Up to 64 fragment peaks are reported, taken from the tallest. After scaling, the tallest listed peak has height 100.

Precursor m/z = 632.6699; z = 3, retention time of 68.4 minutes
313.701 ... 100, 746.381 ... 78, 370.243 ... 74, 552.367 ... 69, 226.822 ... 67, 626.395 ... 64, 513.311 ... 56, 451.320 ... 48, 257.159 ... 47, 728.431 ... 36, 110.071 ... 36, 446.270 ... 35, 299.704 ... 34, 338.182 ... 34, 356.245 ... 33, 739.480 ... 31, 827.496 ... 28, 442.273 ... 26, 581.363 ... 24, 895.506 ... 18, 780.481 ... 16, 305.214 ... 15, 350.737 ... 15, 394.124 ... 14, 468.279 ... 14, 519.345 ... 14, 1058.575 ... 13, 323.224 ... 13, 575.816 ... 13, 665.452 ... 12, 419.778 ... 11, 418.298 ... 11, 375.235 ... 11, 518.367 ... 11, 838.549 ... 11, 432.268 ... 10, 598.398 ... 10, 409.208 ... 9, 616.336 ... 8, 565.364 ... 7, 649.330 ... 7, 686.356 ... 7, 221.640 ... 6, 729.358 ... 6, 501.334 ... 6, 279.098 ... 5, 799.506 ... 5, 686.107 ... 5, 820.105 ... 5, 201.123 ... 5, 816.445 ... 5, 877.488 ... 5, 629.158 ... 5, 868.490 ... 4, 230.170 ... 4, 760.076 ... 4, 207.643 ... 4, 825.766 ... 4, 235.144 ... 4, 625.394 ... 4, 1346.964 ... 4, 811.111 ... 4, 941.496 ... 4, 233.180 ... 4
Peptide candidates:
1. (tmtpro)-YIFVHADPPVDYR, probability 99%
Mods: a TMTpro tag on the N-terminus; Matched intensity: 23%; Cleavages seen: 7 of 12
Peaks accounted for: imm(H) 110.071, whole tag 305.214, y2 338.182, int DPPV 409.208, b1 468.279, b7^2+ 575.816, b2 581.363, y5 649.330, b3 728.431, y6-17 729.358, y6 746.381, a4 799.506, b4 827.496
Another precursor seems to contribute: (tmtpro)-HALIVYDDLTK(tmtpro)/3 at m/z 632.71, with y1 451.320, b2 513.311, y2 552.367, b3 626.395, y3 665.452, b4 739.480, y4 780.481, b5 838.549, y5 895.506, y6 1058.575

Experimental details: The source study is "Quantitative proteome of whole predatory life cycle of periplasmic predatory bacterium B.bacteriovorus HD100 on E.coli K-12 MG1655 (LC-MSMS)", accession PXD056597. Species: Bdellovibrio bacteriovorus HD100. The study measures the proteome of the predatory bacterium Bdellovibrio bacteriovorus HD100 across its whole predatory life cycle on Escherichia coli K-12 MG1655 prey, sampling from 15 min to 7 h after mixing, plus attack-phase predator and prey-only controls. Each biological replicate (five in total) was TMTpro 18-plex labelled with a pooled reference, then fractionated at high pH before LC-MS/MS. Experimental condition: strain: HD100 and K-12 MG1655; material: cell pellet; genotype: wild type; medium: Ca/HEPES buffer. Enzyme: trypsin. Mass spectrometer used: Orbitrap Fusion Lumos.